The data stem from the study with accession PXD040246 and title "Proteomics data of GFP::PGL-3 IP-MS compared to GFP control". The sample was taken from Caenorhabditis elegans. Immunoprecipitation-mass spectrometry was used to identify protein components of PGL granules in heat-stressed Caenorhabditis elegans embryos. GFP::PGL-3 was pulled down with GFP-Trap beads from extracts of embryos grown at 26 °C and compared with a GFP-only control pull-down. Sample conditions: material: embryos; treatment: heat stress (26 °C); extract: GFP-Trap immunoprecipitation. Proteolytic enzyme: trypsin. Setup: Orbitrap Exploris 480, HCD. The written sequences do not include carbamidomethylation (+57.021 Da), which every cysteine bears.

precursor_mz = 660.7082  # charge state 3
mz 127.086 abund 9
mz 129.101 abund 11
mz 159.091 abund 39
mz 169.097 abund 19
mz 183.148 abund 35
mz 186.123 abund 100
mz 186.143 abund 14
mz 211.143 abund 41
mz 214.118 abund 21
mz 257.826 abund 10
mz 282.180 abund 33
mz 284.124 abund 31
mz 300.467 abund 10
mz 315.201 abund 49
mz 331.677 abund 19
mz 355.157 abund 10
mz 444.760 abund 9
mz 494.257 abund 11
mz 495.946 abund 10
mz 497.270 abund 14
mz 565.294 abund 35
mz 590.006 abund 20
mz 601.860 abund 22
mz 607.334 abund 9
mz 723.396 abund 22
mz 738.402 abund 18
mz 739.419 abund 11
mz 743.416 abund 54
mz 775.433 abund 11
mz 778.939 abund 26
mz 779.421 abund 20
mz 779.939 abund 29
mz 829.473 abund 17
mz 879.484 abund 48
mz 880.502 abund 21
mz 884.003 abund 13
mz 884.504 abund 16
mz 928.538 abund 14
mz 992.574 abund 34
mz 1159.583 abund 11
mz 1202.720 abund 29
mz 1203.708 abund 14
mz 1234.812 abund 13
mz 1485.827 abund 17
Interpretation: NVPLAPADPILGVTEAFKK, probability 0.90
Molecular formula: C92H150N22O26 | Monoisotopic mass: 1979.1092 Da | Intensity explained: 52% | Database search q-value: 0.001 | Source protein: Aspartate aminotransferase (got-2.1, O01804) | Position in protein: 25-43 | Observed mass: 1979.103 Da | Stretches of unproven order: N1-V2, P3-L4, P6-D8, P9-I10, G12-V13, T14-K19
Fragment annotation: 129.10 is y1-H2O, 186.12 is a2, 214.12 is b2, 282.18 is int(PLA), 284.12 is int(PAD), 355.16 is int(APAD), 494.26 is int(PADPI), 565.29 is int(PLAPAD), 601.86 is y11²⁺, 723.40 is y6, 743.42 is y14²⁺, 778.94 is y15²⁺, 879.48 is y8, 884.00 is y17²⁺, 884.50 is y17²⁺ 13C, 992.57 is y9, 1202.72 is y11, 1485.83 is y14